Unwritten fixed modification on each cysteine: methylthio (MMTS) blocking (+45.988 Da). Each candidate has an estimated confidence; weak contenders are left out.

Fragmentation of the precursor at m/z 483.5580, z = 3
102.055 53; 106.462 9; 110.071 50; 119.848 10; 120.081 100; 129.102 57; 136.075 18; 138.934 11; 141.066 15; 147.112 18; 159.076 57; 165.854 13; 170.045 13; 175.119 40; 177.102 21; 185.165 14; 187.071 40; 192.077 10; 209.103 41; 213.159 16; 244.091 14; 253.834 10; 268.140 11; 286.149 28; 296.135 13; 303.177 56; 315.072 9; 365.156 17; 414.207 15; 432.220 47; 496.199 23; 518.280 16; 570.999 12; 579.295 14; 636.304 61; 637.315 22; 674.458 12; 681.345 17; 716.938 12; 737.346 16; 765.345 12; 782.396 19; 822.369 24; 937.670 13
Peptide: AHSSMLGEGFEQR
Estimated probability: 99%
Modified residues: none | Molecular formula: C60H93N19O21S | Cleavages seen: 9 of 12 | Protein match: Phosphoglycerate kinase (LOC103510946, A0A1S3D5F9) | Location: 170-182 | Taxon: Diaphorina citri | Order not fixed by the main ion series: A1-H2, S4-L6
Identified fragments:
imm. E 102.06
imm. H 110.07
imm. F 120.08
internal GE-CO 159.08
y1 175.12
internal GE 187.07
b2 209.10
internal GEG 244.09
a3 268.14
y2-NH3 286.15
b3 296.14
y2 303.18
b4-H2O 365.16
y3-H2O 414.21
y3 432.22
b5-H2O 496.20
y4 579.30
y5 636.30
y6 765.35
y7 822.37

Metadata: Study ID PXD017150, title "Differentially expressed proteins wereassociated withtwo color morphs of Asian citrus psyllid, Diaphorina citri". Taxonomy: Diaphorina citri. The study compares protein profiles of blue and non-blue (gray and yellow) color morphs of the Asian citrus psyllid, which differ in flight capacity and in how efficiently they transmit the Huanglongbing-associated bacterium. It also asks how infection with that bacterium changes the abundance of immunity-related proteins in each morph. The protein sample was treated with trypsin for digestion. For these measurements the instrument was Q Exactive.